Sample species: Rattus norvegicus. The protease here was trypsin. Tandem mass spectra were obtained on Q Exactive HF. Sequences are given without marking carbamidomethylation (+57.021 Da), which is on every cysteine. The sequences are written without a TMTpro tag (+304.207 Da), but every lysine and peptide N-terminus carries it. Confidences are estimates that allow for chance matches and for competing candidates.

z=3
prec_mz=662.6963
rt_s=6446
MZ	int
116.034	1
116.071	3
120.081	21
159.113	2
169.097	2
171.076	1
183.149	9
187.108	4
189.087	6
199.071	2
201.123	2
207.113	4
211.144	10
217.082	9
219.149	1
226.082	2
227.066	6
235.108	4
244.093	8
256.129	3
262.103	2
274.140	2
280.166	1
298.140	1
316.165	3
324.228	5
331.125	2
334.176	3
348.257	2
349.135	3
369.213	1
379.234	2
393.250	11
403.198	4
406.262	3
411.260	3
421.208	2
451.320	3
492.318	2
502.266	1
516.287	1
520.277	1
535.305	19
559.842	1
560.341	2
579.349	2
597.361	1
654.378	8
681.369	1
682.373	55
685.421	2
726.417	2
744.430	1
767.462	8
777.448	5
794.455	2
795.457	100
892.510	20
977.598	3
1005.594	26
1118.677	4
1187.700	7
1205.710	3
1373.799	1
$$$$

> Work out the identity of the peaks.
y_1-NH3+ 116.034, immonium F 120.081, SV-CO internal 159.113, SV-H2O internal 169.097, LP-CO internal 183.149, SV internal 187.108, SE-CO internal 189.087, SE-H2O internal 199.071, LS internal 201.123, SF-CO internal 207.113, LP internal 211.144, SE internal 217.082, SF internal 235.108, y_2-H2O+ 244.093, SVS-H2O internal 256.129, y_2+ 262.103, SVS internal 274.140, VSF-H2O internal 316.165, LPL internal 324.228, y_3-H2O+ 331.125, VSF internal 334.176, y_3+ 349.135, b_1+ 406.262, PLLS internal 411.260, SVSF internal 421.208, b_2+ 535.305, PLLSVS internal 597.361, a_3+ 654.378, b_3+ 682.373, a_4+ 767.462, b_4-H2O+ 777.448, b_4+ 795.457, b_5+ 892.510, a_6+ 977.598, b_6+ 1005.594, b_7+ 1118.677, b_8-H2O+ 1187.700, b_8+ 1205.710, b_10-H2O+ 1373.799

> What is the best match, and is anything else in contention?
TEFLPLLSVSFVSEN
Estimated probability: 0.99

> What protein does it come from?
Actin-related protein 2/3 complex subunit 1A (Arpc1a, Q99PD4), residues 244 to 258.

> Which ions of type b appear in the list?
b1, b2, b3, b4, b5, b6, b7 and b8.

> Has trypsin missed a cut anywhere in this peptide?
None present.

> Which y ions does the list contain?
y2 and y3.